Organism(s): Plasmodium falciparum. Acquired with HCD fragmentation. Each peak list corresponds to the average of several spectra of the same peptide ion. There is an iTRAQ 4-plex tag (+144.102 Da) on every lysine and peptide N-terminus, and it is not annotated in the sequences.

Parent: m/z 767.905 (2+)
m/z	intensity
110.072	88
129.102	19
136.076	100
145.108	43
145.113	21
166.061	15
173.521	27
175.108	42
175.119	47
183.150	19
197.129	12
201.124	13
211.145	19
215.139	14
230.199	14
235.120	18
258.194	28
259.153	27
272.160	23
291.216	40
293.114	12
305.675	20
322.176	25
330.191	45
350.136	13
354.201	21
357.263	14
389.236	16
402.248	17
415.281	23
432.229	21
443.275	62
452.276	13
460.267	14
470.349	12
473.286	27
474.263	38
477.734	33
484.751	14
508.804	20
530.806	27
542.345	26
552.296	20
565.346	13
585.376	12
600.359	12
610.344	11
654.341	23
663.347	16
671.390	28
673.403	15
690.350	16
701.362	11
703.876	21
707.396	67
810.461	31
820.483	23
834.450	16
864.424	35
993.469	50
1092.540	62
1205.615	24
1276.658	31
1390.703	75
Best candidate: NALVEYVYTYR
Posterior probability: 99%
PTMs: only the fixed ones
Chemical formula: C69[13C]3H107N16[15N]O20
Calculated mass: 1533.7949 Da
Matched intensity: 36%
Fragment annotation: imm Y = 136.076 | intact tag = 145.108 | y1+ = 175.119 | b1+ = 259.153 | b2+ = 330.191 | a3+ = 415.281 | b3+ = 443.275 | b4+ = 542.345 | b5+ = 671.390 | y5+ = 701.362 | b6+ = 834.450 | y6+ = 864.424 | y7+ = 993.469 | y8+ = 1092.540 | y9+ = 1205.615 | y10+ = 1276.658